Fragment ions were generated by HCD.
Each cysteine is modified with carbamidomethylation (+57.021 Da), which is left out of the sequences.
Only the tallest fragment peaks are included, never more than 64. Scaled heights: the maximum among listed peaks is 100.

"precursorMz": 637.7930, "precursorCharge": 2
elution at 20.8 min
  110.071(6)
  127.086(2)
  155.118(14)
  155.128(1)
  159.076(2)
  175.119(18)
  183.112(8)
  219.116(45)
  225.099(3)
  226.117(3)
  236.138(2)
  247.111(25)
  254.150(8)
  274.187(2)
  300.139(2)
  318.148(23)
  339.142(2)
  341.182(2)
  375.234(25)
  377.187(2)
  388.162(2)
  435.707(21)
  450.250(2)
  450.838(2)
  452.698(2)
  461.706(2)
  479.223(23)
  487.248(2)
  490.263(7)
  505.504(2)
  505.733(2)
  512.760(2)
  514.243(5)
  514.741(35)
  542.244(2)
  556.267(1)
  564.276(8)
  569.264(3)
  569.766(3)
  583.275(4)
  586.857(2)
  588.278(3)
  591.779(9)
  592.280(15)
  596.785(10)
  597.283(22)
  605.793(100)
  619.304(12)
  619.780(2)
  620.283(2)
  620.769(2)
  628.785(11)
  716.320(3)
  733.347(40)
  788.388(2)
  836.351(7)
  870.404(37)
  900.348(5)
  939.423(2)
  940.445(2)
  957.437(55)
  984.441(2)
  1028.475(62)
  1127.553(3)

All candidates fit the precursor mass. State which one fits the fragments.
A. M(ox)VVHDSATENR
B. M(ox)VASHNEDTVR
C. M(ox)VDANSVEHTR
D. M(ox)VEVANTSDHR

Answer: B (M(ox)VASHNEDTVR).

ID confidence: almost certain, 99%
Fragment matches: precursor-CH4SO++ 605.793, y9 1028.475, y8 957.437, a2 219.116, y6 733.347, y7 870.404, y9++ 514.741, b2 247.111, y3 375.234, b3 318.148, y8++ 479.223, y7++ 435.707, y1 175.119, b6-CH4SO 592.280, y5 619.304, precursor-H2O++ 628.785, b3-CH4SO 254.150, b2-CH4SO 183.112, y10++ 564.276, y4 490.263, b8-CH4SO 836.351, immonium H 110.071, b8 900.348, a5 514.243, internal SH 225.099, y10 1127.553, y6-NH3 716.320, b5 542.244, internal AS 159.076, b4-CH4SO 341.182, y9-H2O++ 505.733, y2 274.187, b3-H2O 300.139, internal SHN 339.142, y8-H2O 939.423